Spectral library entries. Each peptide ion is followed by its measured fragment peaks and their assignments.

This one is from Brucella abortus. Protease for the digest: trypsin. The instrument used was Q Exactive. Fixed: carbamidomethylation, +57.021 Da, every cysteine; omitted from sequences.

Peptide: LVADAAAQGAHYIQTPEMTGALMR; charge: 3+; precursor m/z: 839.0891
m/z: 1648.766; h: 14
m/z: 1647.779; h: 7; id: y14+
m/z: 1511.734; h: 16
m/z: 1510.749; h: 27; id: b15+
m/z: 1347.687; h: 26; id: y12+
m/z: 1281.650; h: 5; id: b13+
m/z: 1234.589; h: 31; id: y11+
m/z: 1197.563; h: 4
m/z: 1153.042; h: 30
m/z: 1152.061; h: 44; id: y22++
m/z: 1145.593; h: 5
m/z: 1143.553; h: 5; id: y22-NH3++
m/z: 1116.522; h: 16; id: y21++
m/z: 1108.533; h: 6
m/z: 1106.535; h: 29; id: y10+
m/z: 1089.577; h: 4
m/z: 1069.518; h: 14
m/z: 1059.016; h: 17; id: y20++
m/z: 1023.996; h: 19; id: y19++ iso1
m/z: 1023.496; h: 13; id: y19++
m/z: 1020.528; h: 5
m/z: 1005.486; h: 93; id: y9+
m/z: 987.977; h: 22; id: y18++
m/z: 956.419; h: 6
m/z: 955.534; h: 4
m/z: 944.448; h: 12; id: y17-NH3++ iso1
m/z: 943.953; h: 7; id: y17-NH3++
m/z: 943.500; h: 4
m/z: 942.516; h: 12
m/z: 941.508; h: 6
m/z: 908.428; h: 6; id: y8+
m/z: 892.434; h: 4
m/z: 888.436; h: 5; id: y16++
m/z: 855.492; h: 4
m/z: 830.395; h: 12
m/z: 829.911; h: 6
m/z: 824.412; h: 10; id: y14++
m/z: 793.362; h: 6
m/z: 779.390; h: 18; id: y7+
m/z: 755.414; h: 6
m/z: 699.323; h: 6
m/z: 648.352; h: 12; id: y6+
m/z: 642.334; h: 15
m/z: 628.291; h: 4
m/z: 547.303; h: 13; id: y5+
m/z: 542.278; h: 5
m/z: 536.255; h: 4
m/z: 505.270; h: 5
m/z: 503.248; h: 16; id: y9++
m/z: 419.243; h: 4; id: y3+
m/z: 400.183; h: 4
m/z: 371.191; h: 4
m/z: 357.179; h: 4; id: internal VADA
m/z: 329.150; h: 4
m/z: 286.140; h: 6; id: internal VAD
m/z: 284.198; h: 7; id: b3+
m/z: 258.108; h: 14; id: internal ADA
m/z: 227.103; h: 4; id: internal PE
m/z: 213.160; h: 53; id: b2+
m/z: 210.946; h: 16
m/z: 185.165; h: 100; id: a2+
m/z: 175.120; h: 18; id: y1+
m/z: 171.113; h: 4; id: internal VA
m/z: 159.092; h: 18
Confidence: very strong, 99%

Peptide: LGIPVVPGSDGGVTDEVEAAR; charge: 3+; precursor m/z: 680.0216
m/z: 1459.648; h: 8; id: y15+
m/z: 1362.610; h: 10; id: y14+
m/z: 1104.527; h: 10
m/z: 1103.538; h: 22; id: y11+
m/z: 1050.558; h: 4
m/z: 1049.569; h: 8; id: b12+
m/z: 1046.508; h: 7; id: y10+
m/z: 1036.522; h: 12
m/z: 1002.469; h: 14
m/z: 989.485; h: 7; id: y9+
m/z: 905.495; h: 17
m/z: 890.417; h: 100; id: y8+
m/z: 872.415; h: 4; id: y8-H2O+
m/z: 865.443; h: 5
m/z: 834.380; h: 18
m/z: 816.360; h: 8
m/z: 789.375; h: 51; id: y7+
m/z: 786.321; h: 11
m/z: 775.445; h: 11
m/z: 774.451; h: 35
m/z: 766.372; h: 10
m/z: 754.371; h: 4
m/z: 730.338; h: 49; id: y15++
m/z: 726.361; h: 38
m/z: 721.332; h: 17; id: y15-H2O++
m/z: 717.426; h: 11
m/z: 705.326; h: 4
m/z: 674.349; h: 35; id: y6+
m/z: 671.305; h: 5
m/z: 656.339; h: 4; id: y6-H2O+
m/z: 629.306; h: 10
m/z: 616.376; h: 11
m/z: 579.389; h: 23; id: b6+
m/z: 570.257; h: 16
m/z: 567.255; h: 4
m/z: 551.392; h: 10; id: a6+
m/z: 546.313; h: 9
m/z: 545.302; h: 37; id: y5+
m/z: 542.259; h: 16
m/z: 495.195; h: 8
m/z: 480.319; h: 10; id: b5+
m/z: 477.181; h: 7
m/z: 471.186; h: 4; id: internal PGSDGG
m/z: 466.290; h: 41
m/z: 453.170; h: 6
m/z: 447.239; h: 4
m/z: 446.229; h: 32; id: y4+
m/z: 438.309; h: 17
m/z: 367.235; h: 14; id: internal GIPV
m/z: 363.684; h: 10
m/z: 357.140; h: 22; id: internal PGSD
m/z: 346.126; h: 4; id: internal TDE
m/z: 339.149; h: 6
m/z: 317.193; h: 18; id: y3+
m/z: 296.198; h: 26; id: internal PVV
m/z: 242.113; h: 5; id: internal PGS
m/z: 217.082; h: 11; id: internal TD
m/z: 197.129; h: 42; id: internal PV
m/z: 176.092; h: 16
m/z: 175.119; h: 21; id: y1+
m/z: 169.119; h: 31
m/z: 155.082; h: 12; id: internal PG
m/z: 147.103; h: 14
m/z: 120.081; h: 4
Confidence: very strong, 99%

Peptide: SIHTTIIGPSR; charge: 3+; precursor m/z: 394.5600
m/z: 766.375; h: 3
m/z: 765.383; h: 13
m/z: 716.413; h: 3
m/z: 674.355; h: 3
m/z: 670.391; h: 10
m/z: 653.357; h: 5; id: b6+
m/z: 639.272; h: 5
m/z: 635.353; h: 13; id: b6-H2O+
m/z: 618.364; h: 22
m/z: 617.362; h: 9
m/z: 615.317; h: 7
m/z: 561.276; h: 7
m/z: 544.285; h: 13
m/z: 541.348; h: 6
m/z: 540.279; h: 8; id: b5+
m/z: 529.308; h: 17; id: y5+
m/z: 522.270; h: 22; id: b5-H2O+
m/z: 510.247; h: 13
m/z: 504.281; h: 11; id: b10++
m/z: 503.338; h: 11
m/z: 502.335; h: 5
m/z: 442.278; h: 34
m/z: 439.230; h: 5; id: b4+
m/z: 425.313; h: 5
m/z: 416.226; h: 60; id: y4+
m/z: 404.228; h: 9
m/z: 399.198; h: 3; id: y4-NH3+
m/z: 385.693; h: 100
m/z: 385.201; h: 17
m/z: 377.180; h: 31
m/z: 376.687; h: 13
m/z: 359.206; h: 15; id: y3+
m/z: 358.212; h: 14
m/z: 350.220; h: 5
m/z: 345.225; h: 12
m/z: 342.180; h: 3; id: y3-NH3+
m/z: 338.184; h: 12; id: b3+
m/z: 330.161; h: 4
m/z: 321.649; h: 2
m/z: 321.154; h: 3
m/z: 320.173; h: 5; id: b3-H2O+
m/z: 313.187; h: 3; id: y6-NH3++
m/z: 279.135; h: 8
m/z: 274.188; h: 6
m/z: 272.644; h: 5
m/z: 267.110; h: 3
m/z: 262.151; h: 8; id: y2+
m/z: 251.153; h: 10
m/z: 239.114; h: 3
m/z: 223.155; h: 6
m/z: 221.642; h: 14
m/z: 211.008; h: 8
m/z: 199.181; h: 7
m/z: 185.093; h: 3
m/z: 180.106; h: 7; id: y3++
m/z: 175.120; h: 30; id: y1+
m/z: 173.129; h: 5; id: a2+
m/z: 169.097; h: 6
m/z: 158.093; h: 5; id: y1-NH3+
m/z: 145.061; h: 3
m/z: 141.103; h: 8
m/z: 136.076; h: 6
m/z: 127.087; h: 5
m/z: 120.082; h: 3
Confidence: very strong, 99%

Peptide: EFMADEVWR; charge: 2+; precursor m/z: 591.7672
m/z: 933.488; h: 2
m/z: 906.416; h: 70; id: y7+
m/z: 832.423; h: 2
m/z: 775.375; h: 100; id: y6+
m/z: 758.358; h: 2
m/z: 757.367; h: 3; id: y6-H2O+
m/z: 745.396; h: 3
m/z: 727.377; h: 9
m/z: 704.342; h: 71; id: y5+
m/z: 699.383; h: 2
m/z: 686.324; h: 2; id: y5-H2O+
m/z: 599.286; h: 2
m/z: 589.311; h: 42; id: y4+
m/z: 580.308; h: 6
m/z: 571.301; h: 7; id: y4-H2O+
m/z: 512.262; h: 2
m/z: 500.227; h: 2
m/z: 467.227; h: 6
m/z: 461.188; h: 2; id: b4-H2O+
m/z: 460.268; h: 22; id: y3+
m/z: 447.159; h: 3; id: internal MADE
m/z: 415.183; h: 2; id: internal ADEV
m/z: 390.149; h: 26; id: b3-H2O+
m/z: 361.198; h: 19; id: y2+
m/z: 354.143; h: 5
m/z: 344.175; h: 12; id: y2-NH3+
m/z: 327.147; h: 2
m/z: 318.113; h: 6; id: internal MAD
m/z: 316.115; h: 7; id: internal ADE
m/z: 314.151; h: 2
m/z: 279.118; h: 2; id: internal FM
m/z: 277.119; h: 23; id: b2+
m/z: 259.109; h: 12; id: b2-H2O+
m/z: 251.120; h: 5; id: internal FM-CO
m/z: 249.124; h: 67; id: a2+
m/z: 245.077; h: 2; id: internal DE
m/z: 231.114; h: 31
m/z: 204.103; h: 2
m/z: 203.110; h: 9
m/z: 187.072; h: 2; id: internal AD
m/z: 186.092; h: 9
m/z: 175.112; h: 29
m/z: 159.092; h: 6; id: imm(W)
m/z: 158.093; h: 2; id: y1-NH3+
m/z: 120.081; h: 31; id: imm(F)
Confidence: very strong, 99%

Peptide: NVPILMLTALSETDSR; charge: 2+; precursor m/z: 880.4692
m/z: 1547.801; h: 47
m/z: 1546.821; h: 86; id: y14+
m/z: 1449.749; h: 10; id: y13+
m/z: 1336.687; h: 70; id: y12+
m/z: 1223.594; h: 82; id: y11+
m/z: 1092.559; h: 77; id: y10+
m/z: 980.459; h: 34
m/z: 979.469; h: 100; id: y9+
m/z: 878.430; h: 50; id: y8+
m/z: 808.378; h: 9
m/z: 807.387; h: 38; id: y7+
m/z: 765.411; h: 6; id: y14-NH3++
m/z: 694.300; h: 47; id: y6+
m/z: 607.273; h: 6; id: y5+
m/z: 568.360; h: 8
m/z: 455.271; h: 33; id: internal PILM
m/z: 427.275; h: 7
m/z: 324.229; h: 56; id: internal PIL
m/z: 311.173; h: 6; id: b3+
m/z: 262.151; h: 47; id: y2+
m/z: 245.132; h: 7; id: internal LM
m/z: 214.119; h: 18; id: b2+
m/z: 211.145; h: 65; id: internal PI
m/z: 186.123; h: 67; id: a2+
m/z: 183.150; h: 56; id: internal PI-CO
m/z: 147.102; h: 7
Confidence: very strong, 99%